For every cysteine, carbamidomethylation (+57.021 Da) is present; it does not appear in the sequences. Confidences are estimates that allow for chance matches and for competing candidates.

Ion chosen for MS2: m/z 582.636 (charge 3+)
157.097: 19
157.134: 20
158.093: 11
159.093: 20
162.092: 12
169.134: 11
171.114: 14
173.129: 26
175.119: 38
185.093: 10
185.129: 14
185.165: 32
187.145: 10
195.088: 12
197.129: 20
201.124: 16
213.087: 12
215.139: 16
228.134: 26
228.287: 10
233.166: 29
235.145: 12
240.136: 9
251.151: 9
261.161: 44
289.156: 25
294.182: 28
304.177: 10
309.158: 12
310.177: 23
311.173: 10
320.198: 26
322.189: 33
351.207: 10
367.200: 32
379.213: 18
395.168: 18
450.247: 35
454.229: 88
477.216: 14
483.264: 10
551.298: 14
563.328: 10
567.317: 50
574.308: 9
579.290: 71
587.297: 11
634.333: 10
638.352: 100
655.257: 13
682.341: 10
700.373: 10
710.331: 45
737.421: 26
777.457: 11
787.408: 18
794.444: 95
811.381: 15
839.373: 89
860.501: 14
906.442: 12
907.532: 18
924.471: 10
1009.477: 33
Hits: {"ALHGAEMELGVAISGYK": "almost certain"}
Modifications: none; Chemical formula: C77H124N20O24S; Calculated mass: 1744.8818 Da; Cleavages seen: 14 of 16; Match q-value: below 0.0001; Source protein: Chitinase-related protein 1 (BmChiR1, Q9BLI6); Organism: Bombyx mori; Neutral mass: 1744.886 Da
Annotated peaks: int GV = 157.097, a2 = 157.134, int LG = 171.114, int IS-28 = 173.129, b2 = 185.129, int HG = 195.088, int IS = 201.124, int GVA = 228.134, int LH = 251.151, b3-18 = 304.177, y2 = 310.177, b3 = 322.189, y3 = 367.200, b4 = 379.213, int HGAE = 395.168, b5 = 450.247, y4 = 454.229, a6 = 551.298, y5 = 567.317, b6 = 579.290, y6 = 638.352, a7 = 682.341, b7 = 710.331, y7 = 737.421, y8 = 794.444, a8 = 811.381, b8 = 839.373, y9 = 907.532, b10 = 1009.477

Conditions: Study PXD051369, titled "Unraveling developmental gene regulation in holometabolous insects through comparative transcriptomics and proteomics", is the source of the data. Species: Bombyx mori. Sample details: material: whole animal; time: pupa, day 3 post-pupation; stage: pupa. Peptides were produced with trypsin as the protease. Peptides were fragmented with HCD and the spectra were recorded on Orbitrap Exploris 480.